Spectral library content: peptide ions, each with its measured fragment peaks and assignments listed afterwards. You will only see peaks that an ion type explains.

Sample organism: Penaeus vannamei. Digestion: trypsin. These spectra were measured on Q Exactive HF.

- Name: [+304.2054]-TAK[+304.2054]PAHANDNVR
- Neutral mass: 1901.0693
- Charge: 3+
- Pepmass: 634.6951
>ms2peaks
{110.072, 41} (imm(H))
{175.119, 68} (y(1))
{388.229, 67} (y(3))
{406.261, 19} (b(1))
{413.207, 31} (y(7)++)
{455.301, 58} (b(3)++)
{477.301, 24} (b(2))
{497.251, 23} (y(9)++)
{539.346, 13} (b(5)++)
{617.304, 17} (y(5))
{628.700, 20} (p-H2O+++)
{688.337, 44} (y(6))
{691.415, 23} (b(8)-H2O++)
{713.403, 25} (y(10)++)
{748.918, 16} (y(11)++)
{825.404, 23} (y(7))
{896.439, 15} (y(8))
{909.602, 12} (b(3))
{993.487, 100} (y(9))
Confidence: very strong